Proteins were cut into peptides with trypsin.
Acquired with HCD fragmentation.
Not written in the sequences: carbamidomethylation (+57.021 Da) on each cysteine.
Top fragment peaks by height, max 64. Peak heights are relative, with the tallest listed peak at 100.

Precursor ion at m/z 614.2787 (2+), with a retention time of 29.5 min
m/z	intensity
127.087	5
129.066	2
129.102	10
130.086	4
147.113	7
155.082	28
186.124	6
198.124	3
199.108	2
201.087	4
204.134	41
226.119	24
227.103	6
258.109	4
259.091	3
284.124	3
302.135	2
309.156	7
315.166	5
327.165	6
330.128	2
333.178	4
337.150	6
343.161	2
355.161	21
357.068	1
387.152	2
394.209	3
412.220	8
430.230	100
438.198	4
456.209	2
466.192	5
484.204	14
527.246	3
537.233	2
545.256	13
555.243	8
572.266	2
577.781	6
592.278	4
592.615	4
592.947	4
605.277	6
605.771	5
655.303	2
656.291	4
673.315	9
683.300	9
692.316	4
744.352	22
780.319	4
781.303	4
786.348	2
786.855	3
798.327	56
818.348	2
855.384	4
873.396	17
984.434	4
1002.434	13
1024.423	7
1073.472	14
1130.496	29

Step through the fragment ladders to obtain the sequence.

The precursor m/z of 614.2787 at charge 2+ translates to a neutral mass of 1226.543 Da.

y series | from C-terminus | start H2O + H+ (19.018):
y1 147.113: +128.095 = K
y2 204.134: +57.021 = G
y3 333.178: +129.044 = E
y4 430.230: +97.052 = P
y5 545.256: +115.026 = D
y6 673.315: +128.059 = Q
y7 744.352: +71.037 = A
y8 873.396: +129.044 = E
y9 1002.434: +129.038 = E
y10 1073.472: +71.038 = A
y11 1130.496: +57.024 = G
The last y ion falls 97.05 short of MH+, which corresponds to P

b series | from N-terminus | start H+ (1.007):
b2 155.082: +154.075 = tentatively G + P, order unknown
b3 226.119: +71.037 = A
b4 355.161: +129.042 = E
b5 484.204: +129.043 = E
b6 555.243: +71.039 = A
b7 683.300: +128.057 = Q
b8 798.327: +115.027 = D
b10 1024.423: +226.096 = tentatively E + P, order unknown
MH+ - H2O - last b ion: 185.12 = tentatively G + K, order unknown

PGAEEAQDPEGK matches; calculated mass 1226.542 Da.

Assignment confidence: 99%
Fragment annotation:
147.113: y1
204.134: y2
333.178: y3
430.230: y4
545.256: y5
673.315: y6
744.352: y7
873.396: y8
1002.434: y9
1073.472: y10
1130.496: y11
155.082: b2
226.119: b3
355.161: b4
484.204: b5
555.243: b6
683.300: b7
798.327: b8
1024.423: b10
129.102: y1-H2O
130.086: y1-NH3
186.124: y2-H2O
315.166: y3-H2O
412.220: y4-H2O
527.246: y5-H2O
655.303: y6-H2O
656.291: y6-NH3
855.384: y8-H2O
984.434: y9-H2O
337.150: b4-H2O
466.192: b5-H2O
780.319: b8-H2O
781.303: b8-NH3
127.087: a2
198.124: a3
327.165: a4
456.209: a5
605.277: p-H2O++
605.771: p-NH3++
129.066: internal GA
199.108: internal PE-CO
201.087: internal AE
227.103: internal PE
258.109: internal GAE
259.091: internal EE
284.124: internal PEG
330.128: internal AEE
387.152: internal GAEE